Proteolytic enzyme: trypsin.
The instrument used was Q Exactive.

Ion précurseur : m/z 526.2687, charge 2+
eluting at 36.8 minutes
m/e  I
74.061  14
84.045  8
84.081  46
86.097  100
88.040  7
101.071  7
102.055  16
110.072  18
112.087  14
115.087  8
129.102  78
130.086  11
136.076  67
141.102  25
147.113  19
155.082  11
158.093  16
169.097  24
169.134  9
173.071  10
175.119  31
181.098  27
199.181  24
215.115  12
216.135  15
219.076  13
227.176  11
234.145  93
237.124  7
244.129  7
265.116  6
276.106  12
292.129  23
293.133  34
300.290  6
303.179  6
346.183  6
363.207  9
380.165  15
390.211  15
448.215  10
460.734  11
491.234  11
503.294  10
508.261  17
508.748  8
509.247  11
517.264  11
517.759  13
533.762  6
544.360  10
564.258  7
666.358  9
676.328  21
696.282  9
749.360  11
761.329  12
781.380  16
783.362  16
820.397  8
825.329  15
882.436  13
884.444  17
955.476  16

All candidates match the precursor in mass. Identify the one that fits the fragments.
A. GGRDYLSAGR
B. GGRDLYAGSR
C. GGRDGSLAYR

Choice A, GGRDYLSAGR. Count of matched b and y ions: 8 for A, 4 for B and 3 for C.

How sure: 0.99
Marked peaks: {"immonium L/I": 86.097, "immonium Y": 136.076, "y1": 175.119, "y7": 781.380, "y1-17": 158.093, "y4": 390.211, "immonium R-17": 112.087, "p-17^2": 517.759, "y2-17": 215.115, "y8-17^2": 460.734, "b7": 749.360, "p-18^2": 517.264, "y5": 503.294, "y6": 666.358, "b8": 820.397, "immonium D": 88.040, "y3": 303.179}